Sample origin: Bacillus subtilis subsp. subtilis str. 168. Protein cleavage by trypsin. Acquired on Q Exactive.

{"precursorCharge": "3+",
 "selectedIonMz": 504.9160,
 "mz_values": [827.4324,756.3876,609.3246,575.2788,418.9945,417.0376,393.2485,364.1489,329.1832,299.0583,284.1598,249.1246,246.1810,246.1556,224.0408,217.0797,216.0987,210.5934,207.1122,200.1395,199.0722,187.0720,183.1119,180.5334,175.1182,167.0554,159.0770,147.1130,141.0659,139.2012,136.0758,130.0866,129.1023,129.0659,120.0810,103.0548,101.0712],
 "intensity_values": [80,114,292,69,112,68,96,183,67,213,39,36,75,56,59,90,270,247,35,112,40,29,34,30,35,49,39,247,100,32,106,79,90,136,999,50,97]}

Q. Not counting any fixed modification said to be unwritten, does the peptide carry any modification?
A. No modification to report.

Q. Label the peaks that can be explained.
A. 147.1130: y1 | 246.1810: y2 | 393.2485: y3 | 609.3246: y5 | 756.3876: y6 | 827.4324: y7 | 216.0987: b2 | 329.1832: b3 | 129.1023: y1-H2O | 130.0866: y1-NH3 | 199.0722: b2-NH3 | 364.1489: internal FSE | 101.0712: Imm-Q | 120.0810: Imm-F

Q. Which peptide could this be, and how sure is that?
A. TNIDGGQAFSEFVK, probability 0.99

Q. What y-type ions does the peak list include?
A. y1, y2, y3, y5, y6 and y7.

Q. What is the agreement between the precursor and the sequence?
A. Using the theoretical m/z of 504.9158, one obtains an error of +0.4 ppm.

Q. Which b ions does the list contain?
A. b2 and b3.

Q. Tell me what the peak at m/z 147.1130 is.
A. m/z 147.1130 is due to y1, that is, the last residue (K), charge 1+.